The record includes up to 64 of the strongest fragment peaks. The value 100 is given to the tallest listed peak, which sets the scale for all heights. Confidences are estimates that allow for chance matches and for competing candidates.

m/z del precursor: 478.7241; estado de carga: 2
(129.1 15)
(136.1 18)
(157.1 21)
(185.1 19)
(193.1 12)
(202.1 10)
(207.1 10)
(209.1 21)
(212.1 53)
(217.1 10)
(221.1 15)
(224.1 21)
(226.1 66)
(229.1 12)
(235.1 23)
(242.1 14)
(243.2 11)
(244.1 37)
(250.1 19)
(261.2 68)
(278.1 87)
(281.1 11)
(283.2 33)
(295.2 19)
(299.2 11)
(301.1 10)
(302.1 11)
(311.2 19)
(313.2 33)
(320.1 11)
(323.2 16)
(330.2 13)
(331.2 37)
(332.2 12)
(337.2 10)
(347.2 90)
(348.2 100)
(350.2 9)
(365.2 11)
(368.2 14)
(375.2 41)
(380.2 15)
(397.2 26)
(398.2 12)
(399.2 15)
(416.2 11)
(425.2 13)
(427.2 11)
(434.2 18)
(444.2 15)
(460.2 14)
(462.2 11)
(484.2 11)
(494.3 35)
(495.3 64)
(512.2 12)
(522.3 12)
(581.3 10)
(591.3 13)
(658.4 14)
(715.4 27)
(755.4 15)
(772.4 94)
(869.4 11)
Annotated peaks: 261.2 [y2]; 348.2 [y3]; 495.3 [y4]; 658.4 [y5]; 715.4 [y6]; 772.4 [y7]; 869.4 [y8]; 185.1 [b2]; 242.1 [b3]; 299.2 [b4]; 462.2 [b5]; 129.1 [y1-H2O]; 244.1 [y2-NH3]; 331.2 [y3-NH3]; 755.4 [y7-NH3]; 224.1 [b3-H2O]; 281.1 [b4-H2O]; 444.2 [b5-H2O]; 591.3 [b6-H2O]; 157.1 [a2]; 136.1 [Y immonium]
Peptide call: SPGGYFSNK (confidence 99%)
Modified residues: none
Formula: C43H61N11O14
Theoretical neutral mass: 955.4399 Da
Mass error: -6.6 ppm
Matched intensity: 41%
Bonds covered: 7 of 8
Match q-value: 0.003
Protein's organism: Sparus aurata
Precursor neutral mass: 955.434 Da
Order taken from the database: N8-K9

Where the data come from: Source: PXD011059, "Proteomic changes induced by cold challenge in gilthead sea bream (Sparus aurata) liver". The analysed material came from Sparus aurata. The study examines how liver protein abundance in juvenile gilthead sea bream changes when water temperature drops, mimicking winter conditions. Fish in recirculating aquaculture tanks were cooled from 18 °C to 11 °C over 4 weeks, then held at 11 °C for 4 more weeks. Livers were sampled at the start (t0), end of cooling (t1) and end of cold maintenance (t2), pooled in three pools of three fish per time point, and analysed by label-free shotgun proteomics with two technical replicates. Recorded for this sample: material: liver (pool of three fish); time: t0 (start, 18 °C); medium: experimental feed formulation; setting: recirculating aquaculture system tanks; extract: urea/thiourea/CHAPS protein extract, filter-aided tryptic digest. Protease: trypsin. Acquisition was done on Q-Tof Ultima. Fragment tolerance: 0.5 m/z.